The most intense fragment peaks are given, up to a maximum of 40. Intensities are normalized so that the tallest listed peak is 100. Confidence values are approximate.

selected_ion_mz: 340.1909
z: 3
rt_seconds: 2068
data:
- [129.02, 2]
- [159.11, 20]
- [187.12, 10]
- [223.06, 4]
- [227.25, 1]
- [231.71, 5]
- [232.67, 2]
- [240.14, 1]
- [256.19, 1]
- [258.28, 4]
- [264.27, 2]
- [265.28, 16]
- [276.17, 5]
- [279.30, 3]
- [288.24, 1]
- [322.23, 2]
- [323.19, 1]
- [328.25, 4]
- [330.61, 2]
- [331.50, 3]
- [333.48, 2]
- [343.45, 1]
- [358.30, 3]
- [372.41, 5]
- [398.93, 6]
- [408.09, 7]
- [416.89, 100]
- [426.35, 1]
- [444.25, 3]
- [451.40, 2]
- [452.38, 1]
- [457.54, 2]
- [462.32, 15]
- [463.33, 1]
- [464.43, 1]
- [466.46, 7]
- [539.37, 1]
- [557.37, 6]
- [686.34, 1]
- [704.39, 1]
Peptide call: SVKELWEK
Confidence: 0.99
Modifications: none
Formula: C47H75N11O14
Monoisotopic mass: 1017.5495 Da
Explained intensity: 68%
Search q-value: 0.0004
Residues the ladder does not order: E4-L5, E7-K8
Fragment annotation:
276.17 → y2
462.32 → y3
231.71 → y3++
704.39 → y5
416.89 → y6++
466.46 → y7++
187.12 → b2
557.37 → b5
372.41 → b6++
159.11 → imm. W
463.33 → y3 13C

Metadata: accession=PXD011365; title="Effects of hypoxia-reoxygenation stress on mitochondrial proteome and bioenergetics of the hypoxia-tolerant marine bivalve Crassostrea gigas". The sample is from Magallana gigas. Conditions of this sample: material: gill mitochondria. Enzymatic digestion was performed using trypsin. Fragmented by CID. Low-resolution MS/MS; allow 0.5 m/z on fragment masses.